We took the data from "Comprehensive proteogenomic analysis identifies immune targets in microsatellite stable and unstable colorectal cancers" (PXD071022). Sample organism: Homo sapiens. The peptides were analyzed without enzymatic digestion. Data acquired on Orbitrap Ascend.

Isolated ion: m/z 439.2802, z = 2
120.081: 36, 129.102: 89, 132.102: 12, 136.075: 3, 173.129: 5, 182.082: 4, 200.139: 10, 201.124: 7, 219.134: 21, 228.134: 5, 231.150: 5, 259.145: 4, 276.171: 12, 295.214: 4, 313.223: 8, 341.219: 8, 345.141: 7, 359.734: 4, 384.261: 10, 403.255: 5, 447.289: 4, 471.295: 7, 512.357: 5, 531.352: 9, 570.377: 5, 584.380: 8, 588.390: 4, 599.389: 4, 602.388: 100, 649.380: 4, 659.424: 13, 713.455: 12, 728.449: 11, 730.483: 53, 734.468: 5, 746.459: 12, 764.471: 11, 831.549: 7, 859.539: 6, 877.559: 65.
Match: FKAKLASL
Estimated probability: 99%
PTMs: none
Elemental formula: C42H72N10O10
Theoretical neutral mass: 876.5433 Da
Precursor error: +2.9 ppm
Explained intensity: 58%
Bond coverage: 7 of 7
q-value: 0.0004
From protein: Desmoplakin (DSP, P15924)
Organism: Homo sapiens
Residues whose order the peaks leave open: none
Ions assigned: {"120.08": "Imm-F", "132.10": "y1", "200.14": "KA internal", "201.12": "y2-H2O", "219.13": "y2", "259.15": "b2-NH3", "276.17": "b2", "313.22": "AKL internal", "384.26": "AKLA internal", "403.26": "y4", "531.35": "y5", "570.38": "b5-H2O", "584.38": "y6-H2O", "588.39": "b5", "602.39": "y6", "659.42": "b6", "713.46": "y7-NH3", "728.45": "b7-H2O", "730.48": "y7", "746.46": "b7"}